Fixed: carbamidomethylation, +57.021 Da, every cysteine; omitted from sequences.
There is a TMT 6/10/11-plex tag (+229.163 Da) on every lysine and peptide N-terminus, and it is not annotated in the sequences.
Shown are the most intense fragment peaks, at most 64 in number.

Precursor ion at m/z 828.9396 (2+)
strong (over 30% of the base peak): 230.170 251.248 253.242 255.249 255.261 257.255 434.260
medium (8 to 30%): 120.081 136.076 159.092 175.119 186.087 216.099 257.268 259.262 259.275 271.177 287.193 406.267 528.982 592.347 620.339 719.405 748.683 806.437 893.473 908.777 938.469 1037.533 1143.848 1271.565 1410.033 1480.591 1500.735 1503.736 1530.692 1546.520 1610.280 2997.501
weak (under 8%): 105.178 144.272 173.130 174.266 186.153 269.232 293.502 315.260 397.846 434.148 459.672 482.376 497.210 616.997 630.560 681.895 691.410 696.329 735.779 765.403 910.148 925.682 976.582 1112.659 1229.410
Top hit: GFWVSSQYGQLR
Est. probability: 0.99
Molecular formula: C74[13C]4H114N19[15N]O20
Theoretical neutral mass: 1655.8623 Da
Precursor error: +1.4 ppm
Bond coverage: 7 of 11
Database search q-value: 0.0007
Stretches of unproven order: Q7-L11
Matched peaks: whole tag = 230.170; b2 = 434.260; y1 = 175.119; b3 = 620.339; y8 = 938.469; b1 = 287.193; b4 = 719.405; a2 = 406.267; imm(W) = 159.092; imm(Y) = 136.076; y9 = 1037.533; b5 = 806.437; y2-NH3 = 271.177; imm(F) = 120.081; b6 = 893.473; a3 = 592.347; a4 = 691.410

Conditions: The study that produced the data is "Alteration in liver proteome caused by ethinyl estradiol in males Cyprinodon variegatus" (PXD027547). Sample species: Cyprinodon variegatus. Recorded for this sample: run type: fraction series; material: liver; sex: male; TMT mix: 5 ethinyl estradiol 100 ng/L pools and 5 solvent control (DMSO) pools; time: 7 days exposure. enzyme=trypsin. Source instrument: LTQ Orbitrap Elite.